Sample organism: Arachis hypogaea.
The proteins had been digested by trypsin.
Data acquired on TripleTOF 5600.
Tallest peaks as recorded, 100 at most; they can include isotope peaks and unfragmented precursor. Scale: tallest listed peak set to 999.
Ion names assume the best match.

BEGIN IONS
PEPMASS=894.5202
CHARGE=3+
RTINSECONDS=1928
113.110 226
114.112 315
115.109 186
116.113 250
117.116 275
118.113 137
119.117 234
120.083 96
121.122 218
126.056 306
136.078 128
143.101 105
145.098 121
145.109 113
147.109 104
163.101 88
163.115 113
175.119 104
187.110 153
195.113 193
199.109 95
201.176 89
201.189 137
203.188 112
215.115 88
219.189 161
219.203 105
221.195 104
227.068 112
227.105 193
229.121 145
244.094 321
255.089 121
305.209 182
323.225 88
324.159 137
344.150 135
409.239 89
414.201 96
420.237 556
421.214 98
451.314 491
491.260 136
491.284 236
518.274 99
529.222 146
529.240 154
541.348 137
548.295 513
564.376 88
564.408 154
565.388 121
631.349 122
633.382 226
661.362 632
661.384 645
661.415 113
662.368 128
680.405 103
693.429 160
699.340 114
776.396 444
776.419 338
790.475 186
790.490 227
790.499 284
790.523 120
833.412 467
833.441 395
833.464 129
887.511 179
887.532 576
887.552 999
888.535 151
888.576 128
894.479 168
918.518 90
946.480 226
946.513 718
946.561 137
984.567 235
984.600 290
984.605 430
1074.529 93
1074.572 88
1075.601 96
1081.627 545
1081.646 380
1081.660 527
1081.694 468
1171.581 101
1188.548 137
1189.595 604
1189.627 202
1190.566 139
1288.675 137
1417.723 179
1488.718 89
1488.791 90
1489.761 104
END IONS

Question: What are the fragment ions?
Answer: y1 +K(+304.21) = 451.314 | y2 +I = 564.408 | y4 +PE = 790.499 | y5 +P = 887.552 | y6 +P = 984.605 | y7 +P = 1081.660 | y9++ +AL = 633.382 | b1 +(+304.21)-D = 420.237 | b2 +A = 491.284 | b3 +G = 548.295 | b4 +I = 661.384 | b9-NH3 = 1171.581 | int(PPE) = 324.159 | int(GIQD) = 414.201 | int(PPPPEI) = 631.349 | reporter ion = 113.110 | reporter ion = 114.112 | reporter ion = 115.109 | reporter ion = 116.113 | reporter ion = 117.116 | reporter ion = 118.113 | reporter ion = 119.117 | reporter ion = 121.122

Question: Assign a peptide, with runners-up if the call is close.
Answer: (+304.21)-DAGINGIQDVEALPPPPEIK(+304.21)
Confidence: near certain
Alternatives: -

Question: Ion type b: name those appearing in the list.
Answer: b1, b2, b3 and b4.